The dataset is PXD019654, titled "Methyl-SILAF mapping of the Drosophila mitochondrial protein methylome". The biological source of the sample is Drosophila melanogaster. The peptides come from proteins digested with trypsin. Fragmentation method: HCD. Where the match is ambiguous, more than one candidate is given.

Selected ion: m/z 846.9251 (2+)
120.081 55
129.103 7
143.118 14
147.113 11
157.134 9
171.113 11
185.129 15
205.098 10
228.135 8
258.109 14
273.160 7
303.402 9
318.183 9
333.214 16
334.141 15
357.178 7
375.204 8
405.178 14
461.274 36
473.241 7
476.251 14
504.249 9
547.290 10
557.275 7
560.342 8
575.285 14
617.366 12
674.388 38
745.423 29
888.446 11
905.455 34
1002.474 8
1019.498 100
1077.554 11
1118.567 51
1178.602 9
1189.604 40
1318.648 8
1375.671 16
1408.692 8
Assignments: y1 at 147.11, y3 at 333.21, y5 at 461.27, y6 at 560.34, y7 at 617.37, y8 at 674.39, y9 at 745.42, y10 at 905.46, y11 at 1019.50, y12 at 1118.57, y13 at 1189.60, y14 at 1318.65, y15 at 1375.67, b2 at 171.11, b3 at 318.18, b4 at 375.20, b5 at 504.25, b6 at 575.29, y1-H2O at 129.10, y11-NH3 at 1002.47, b6-H2O at 557.28, a2 at 143.12, a5 at 476.25, a6 at 547.29, int FG at 205.10, int VGA at 228.14, int GEA at 258.11, int FGE at 334.14, int GEAV at 357.18, int FGEA at 405.18, imm. F at 120.08
Leading candidate: GLFGEAVNC(cam)AGGVGASVK - firm
Formula: C72H117N21O24S
Precursor error: +3.3 ppm
Intensity explained: 88%
Cleavages seen: 14 of 17
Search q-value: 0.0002
Protein's organism: Drosophila melanogaster
Observed mass: 1691.836 Da
Cleavage: one end was not made by the enzyme
Stretches of unproven order: G1-L2, G14-A15, S16-V17